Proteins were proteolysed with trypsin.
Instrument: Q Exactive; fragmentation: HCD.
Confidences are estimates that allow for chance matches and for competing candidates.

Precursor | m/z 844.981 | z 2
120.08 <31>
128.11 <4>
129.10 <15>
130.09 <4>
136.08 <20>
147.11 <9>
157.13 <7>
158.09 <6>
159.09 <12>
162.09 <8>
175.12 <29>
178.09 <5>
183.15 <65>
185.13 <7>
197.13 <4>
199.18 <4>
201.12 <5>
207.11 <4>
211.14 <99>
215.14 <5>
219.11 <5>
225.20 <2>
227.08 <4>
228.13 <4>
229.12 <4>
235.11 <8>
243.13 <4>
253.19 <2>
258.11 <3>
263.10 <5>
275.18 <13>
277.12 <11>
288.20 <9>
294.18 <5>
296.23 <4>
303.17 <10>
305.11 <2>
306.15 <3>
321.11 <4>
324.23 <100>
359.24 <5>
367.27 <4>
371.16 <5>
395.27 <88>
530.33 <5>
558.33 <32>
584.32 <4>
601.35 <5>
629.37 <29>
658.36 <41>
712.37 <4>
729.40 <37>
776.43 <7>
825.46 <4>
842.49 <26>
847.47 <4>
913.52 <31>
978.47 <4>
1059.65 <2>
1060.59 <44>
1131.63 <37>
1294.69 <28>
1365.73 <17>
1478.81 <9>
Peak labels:
| m/z | ion |
|---|---|
| 175.12 | y1 +R |
| 288.20 | y2 +L |
| 359.24 | y3 +A |
| 601.35 | y5 +NQ |
| 658.36 | y6 +G |
| 729.40 | y7 +A |
| 842.49 | y8 +L |
| 913.52 | y9 +A |
| 1060.59 | y10 +F |
| 1131.63 | y11 +A |
| 1294.69 | y12 +Y |
| 1365.73 | y13 +A |
| 1478.81 | y14 +L |
| 211.14 | b2 +(+26)-AL |
| 324.23 | b3 +L |
| 395.27 | b4 +A |
| 558.33 | b5 +Y |
| 629.37 | b6 +A |
| 776.43 | b7 +F |
| 847.47 | b8 +A |
| 158.09 | y1-NH3 |
| 584.32 | y5-NH3 |
| 712.37 | y7-NH3 |
| 825.46 | y8-NH3 |
| 183.15 | a2 |
| 296.23 | a3 |
| 367.27 | a4 |
| 530.33 | a5 |
| 157.13 | int LA-CO |
| 185.13 | int LA |
| 207.11 | int AY-CO |
| 219.11 | int AF |
| 235.11 | int AY |
| 306.15 | int AYA |
| 120.08 | imm(F) |
| 136.08 | imm(Y) |
Candidates: {"(+26)-ALLAYAFALAGNQALR": 0.90}
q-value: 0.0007 | Measured neutral mass: 1687.947 Da